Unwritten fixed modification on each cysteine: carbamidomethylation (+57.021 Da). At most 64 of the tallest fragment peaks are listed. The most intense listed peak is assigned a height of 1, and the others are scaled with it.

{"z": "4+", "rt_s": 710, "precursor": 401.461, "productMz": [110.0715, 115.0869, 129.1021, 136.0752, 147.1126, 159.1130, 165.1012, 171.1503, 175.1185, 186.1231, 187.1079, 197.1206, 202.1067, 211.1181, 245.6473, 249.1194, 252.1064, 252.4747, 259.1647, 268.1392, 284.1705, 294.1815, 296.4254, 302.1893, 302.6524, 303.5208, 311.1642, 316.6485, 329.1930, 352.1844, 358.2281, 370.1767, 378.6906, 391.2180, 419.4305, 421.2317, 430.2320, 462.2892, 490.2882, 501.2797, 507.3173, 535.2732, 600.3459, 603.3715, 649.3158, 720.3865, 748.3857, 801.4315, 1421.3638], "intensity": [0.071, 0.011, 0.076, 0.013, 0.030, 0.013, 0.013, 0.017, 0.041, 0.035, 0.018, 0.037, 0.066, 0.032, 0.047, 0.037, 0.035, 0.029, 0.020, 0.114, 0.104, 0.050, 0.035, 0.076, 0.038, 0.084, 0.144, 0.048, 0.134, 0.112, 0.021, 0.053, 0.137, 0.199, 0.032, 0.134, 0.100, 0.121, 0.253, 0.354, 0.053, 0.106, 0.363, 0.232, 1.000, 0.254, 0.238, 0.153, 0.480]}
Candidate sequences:
- (fo)-VRHNNVVPNNHFK | probable, 85%
Modifications: formylation on the N-terminus; Elemental formula: C70H107N25O19; Calculated mass: 1601.8175 Da; From protein: 60S ribosomal protein L13 (CHLRE_14g630100v5, A8IUV7); Order taken from the database: V1-R2, P8-H11
Assigned peaks: 110.0715 imm H, 129.1021 y1-H2O, 147.1126 y1, 211.1181 b3^2, 268.1392 b4^2, 284.1705 b2, 294.1815 y2, 316.6485 b5-NH3^2, 370.1767 y6-NH3^2, 378.6906 y6^2, 421.2317 b3, 535.2732 b4, 649.3158 b5, 720.3865 a6, 748.3857 b6

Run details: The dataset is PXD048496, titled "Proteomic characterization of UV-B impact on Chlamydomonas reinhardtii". Organism(s): Chlamydomonas reinhardtii. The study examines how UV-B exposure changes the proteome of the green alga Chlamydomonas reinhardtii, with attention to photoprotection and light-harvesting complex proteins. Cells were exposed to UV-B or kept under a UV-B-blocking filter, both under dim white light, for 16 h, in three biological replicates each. Conditions of this sample: material: cells, membrane-enriched pellet; treatment: control (UV-B blocked); time: 16 h; medium: High Salt Medium. The enzyme used for digestion was trypsin. Mass spectrometer used: Q Exactive HF.